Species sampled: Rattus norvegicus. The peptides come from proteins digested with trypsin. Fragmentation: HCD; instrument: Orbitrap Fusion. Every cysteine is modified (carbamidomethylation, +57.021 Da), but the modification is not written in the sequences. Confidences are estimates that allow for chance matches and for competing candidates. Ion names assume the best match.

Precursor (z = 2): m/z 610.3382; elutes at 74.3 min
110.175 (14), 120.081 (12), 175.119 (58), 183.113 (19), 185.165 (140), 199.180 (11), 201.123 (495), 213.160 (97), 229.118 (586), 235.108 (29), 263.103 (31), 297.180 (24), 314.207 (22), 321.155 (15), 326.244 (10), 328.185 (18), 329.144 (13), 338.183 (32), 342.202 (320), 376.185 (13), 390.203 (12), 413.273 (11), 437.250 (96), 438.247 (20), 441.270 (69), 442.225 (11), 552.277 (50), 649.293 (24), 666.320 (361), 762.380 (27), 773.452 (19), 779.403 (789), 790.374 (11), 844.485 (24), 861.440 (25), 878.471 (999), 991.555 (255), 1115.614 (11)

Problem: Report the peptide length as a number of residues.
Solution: Peptide length = 10 residues.

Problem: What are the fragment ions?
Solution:
175.12: y1
338.18: y2
437.25: y3
552.28: y4
666.32: y5
779.40: y6
390.20: y6++
878.47: y7
991.56: y8
229.12: b2
342.20: b3
441.27: b4
321.16: y2-NH3
649.29: y5-NH3
762.38: y6-NH3
861.44: y7-NH3
201.12: a2
314.21: a3
413.27: a4
185.17: int(IV-CO)
213.16: int(IV)
326.24: int(LIV)
329.14: int(NDV)

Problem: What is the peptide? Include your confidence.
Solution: DLIVLNDVYR
Conf.: near certain

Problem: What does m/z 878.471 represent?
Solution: m/z 878.471 is y7: the last 7 residues (VLNDVYR), charge 1+.

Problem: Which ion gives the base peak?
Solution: m/z 878.471, ion y7, the last 7 residues (VLNDVYR), charge 1+.

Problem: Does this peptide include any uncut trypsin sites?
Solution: No site was missed.

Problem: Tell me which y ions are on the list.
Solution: y1, y2, y3, y4, y5, y6, y7 and y8.